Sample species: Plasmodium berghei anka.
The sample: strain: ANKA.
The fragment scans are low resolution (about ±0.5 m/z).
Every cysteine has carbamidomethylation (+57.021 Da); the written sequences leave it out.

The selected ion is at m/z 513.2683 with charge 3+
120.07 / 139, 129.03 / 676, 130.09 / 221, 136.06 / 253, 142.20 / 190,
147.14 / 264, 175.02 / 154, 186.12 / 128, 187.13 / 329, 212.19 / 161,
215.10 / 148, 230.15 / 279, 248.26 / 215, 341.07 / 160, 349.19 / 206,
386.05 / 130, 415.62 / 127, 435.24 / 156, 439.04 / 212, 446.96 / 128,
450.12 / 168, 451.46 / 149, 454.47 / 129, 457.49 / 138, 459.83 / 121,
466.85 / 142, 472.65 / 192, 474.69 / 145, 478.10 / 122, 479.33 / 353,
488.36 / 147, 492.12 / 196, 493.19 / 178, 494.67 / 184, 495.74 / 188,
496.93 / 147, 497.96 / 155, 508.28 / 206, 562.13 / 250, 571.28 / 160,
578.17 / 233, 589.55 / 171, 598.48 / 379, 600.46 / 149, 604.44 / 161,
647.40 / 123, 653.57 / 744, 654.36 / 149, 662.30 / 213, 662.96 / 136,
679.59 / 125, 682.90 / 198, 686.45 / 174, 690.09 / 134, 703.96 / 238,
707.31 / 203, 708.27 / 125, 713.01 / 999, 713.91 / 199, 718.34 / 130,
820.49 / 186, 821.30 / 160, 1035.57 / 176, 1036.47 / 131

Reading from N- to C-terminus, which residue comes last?
Lysine (K).

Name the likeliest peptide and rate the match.
ITQCSKLETQTTK, probability 99%

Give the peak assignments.
129.03 y1-H2O, 147.14 y1, 187.13 a2, 215.10 b2, 230.15 y2-H2O, 248.26 y2, 349.19 y3, 474.69 y8²⁺, 578.17 y5, 598.48 y10²⁺, 662.30 y11²⁺, 707.31 y6, 713.01 y12²⁺, 718.34 b6, 820.49 y7, 1035.57 y9, 1036.47 y9 iso1

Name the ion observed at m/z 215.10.
You are looking at b2 at m/z 215.10, which corresponds to the first 2 residues (IT), charge 1+.

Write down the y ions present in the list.
y1, y2, y3, y5, y6, y7, y8, y9, y10, y11 and y12.

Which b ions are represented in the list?
b2 and b6.